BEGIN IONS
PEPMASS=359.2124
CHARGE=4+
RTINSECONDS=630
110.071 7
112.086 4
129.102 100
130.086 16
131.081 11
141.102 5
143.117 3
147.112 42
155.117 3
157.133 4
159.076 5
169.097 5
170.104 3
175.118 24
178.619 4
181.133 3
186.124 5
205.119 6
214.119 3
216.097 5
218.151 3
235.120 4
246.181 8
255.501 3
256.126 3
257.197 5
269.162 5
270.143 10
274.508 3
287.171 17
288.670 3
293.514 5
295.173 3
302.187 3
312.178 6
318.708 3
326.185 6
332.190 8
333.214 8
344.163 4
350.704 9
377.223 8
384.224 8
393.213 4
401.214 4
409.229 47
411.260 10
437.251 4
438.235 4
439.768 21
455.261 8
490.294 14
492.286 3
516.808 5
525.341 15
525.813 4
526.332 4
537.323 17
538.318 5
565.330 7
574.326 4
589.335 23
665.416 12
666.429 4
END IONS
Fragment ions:
y1	175.118
y2	312.178
y3	409.229
y3(2+)	205.119
y4	537.323
y4(2+)	269.162
y5	665.416
y5(2+)	333.214
y6(3+)	255.501
y7(2+)	411.260
y7(3+)	274.508
y8(2+)	439.768
y8(3+)	293.514
y9(2+)	490.294
y10(2+)	525.813
b3	287.171
b4	384.224
b5	455.261
y10-H2O(2+)	516.808
y11-H2O(2+)	565.330
b3-NH3	270.143
b5-H2O	437.251
b5-NH3	438.235
int SA-CO	131.081
int AP-CO	141.102
int SA	159.076
int AP	169.097
int GGV	214.119
int TGG	216.097
int PH	235.120
int KK	257.197
H immonium	110.071
R-NH3 immonium	112.086
Sequence: KSAPATGGVKKPHR, very high
Chemical formula: C62H108N22O17
Calculated mass: 1432.8263 Da
Share of listed intensity explained: 49%

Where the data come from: The sample originates from Homo sapiens. Sample conditions: strain: A549; material: cell lysate immunoprecipitate; genotype: FGFR3 overexpression; extract: anti-FLAG immunoprecipitation. The proteins were cleaved with trypsin. Instrument: Orbitrap Exploris 480 (fragmentation by HCD).